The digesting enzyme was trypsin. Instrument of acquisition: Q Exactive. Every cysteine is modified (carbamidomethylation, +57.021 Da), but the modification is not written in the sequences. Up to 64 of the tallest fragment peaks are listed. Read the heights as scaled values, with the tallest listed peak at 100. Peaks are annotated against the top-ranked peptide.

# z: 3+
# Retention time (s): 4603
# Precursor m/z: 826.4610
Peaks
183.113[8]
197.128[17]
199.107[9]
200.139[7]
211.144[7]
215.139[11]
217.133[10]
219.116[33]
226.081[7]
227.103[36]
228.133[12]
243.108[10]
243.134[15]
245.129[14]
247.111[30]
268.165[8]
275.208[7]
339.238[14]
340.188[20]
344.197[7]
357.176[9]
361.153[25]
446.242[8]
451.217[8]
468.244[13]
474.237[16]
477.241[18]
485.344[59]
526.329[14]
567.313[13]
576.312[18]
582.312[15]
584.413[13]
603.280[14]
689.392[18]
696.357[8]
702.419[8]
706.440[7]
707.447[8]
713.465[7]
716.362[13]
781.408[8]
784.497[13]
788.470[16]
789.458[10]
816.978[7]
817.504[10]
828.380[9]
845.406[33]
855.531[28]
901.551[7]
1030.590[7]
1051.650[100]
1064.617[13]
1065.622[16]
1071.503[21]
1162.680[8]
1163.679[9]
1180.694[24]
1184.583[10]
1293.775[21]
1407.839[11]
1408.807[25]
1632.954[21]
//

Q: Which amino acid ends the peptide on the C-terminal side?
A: Lysine (K).

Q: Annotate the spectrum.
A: 1051.65 y10, 485.34 y4, 227.10 internal EP, 845.41 b7, 219.12 a2, 247.11 b2, 855.53 y8, 361.15 b3, 1180.69 y11, 1293.78 y12, 1071.50 b9, 1632.95 y15, 340.19 internal LEP, 197.13 internal PV, 474.24 b4, 243.13 internal IE, 582.31 internal PEIIE, 603.28 b5, 526.33 y10²⁺, 339.24 internal PLK, 567.31 internal PVAAEV, 784.50 y7, 468.24 internal PVAAE, 716.36 b6, 584.41 y5, 228.13 internal NI, 215.14 internal IE-CO, 1184.58 b10, 1163.68 y11-H2O 13C, 357.18 internal NIE, 199.11 internal EP-CO, 828.38 b7-NH3, 268.17 internal PVA, 446.24 a4, 781.41 b7-CH4SO, 183.11 b2-CH4SO, 1162.68 y11-H2O, 816.98 y15²⁺, 275.21 y2, 200.14 internal NI-CO, 211.14 internal PL

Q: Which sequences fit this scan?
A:
1. M(ox)VNIELEPEIIEPVAAEVPLKK (confident)
Likely co-fragmented peptide: VM(ox)EDGDLKIGEIQEIVLVGGSTR (3+), giving 477.24 y5, 576.31 y6, 689.39 y7, 901.55 y9, 1030.59 y10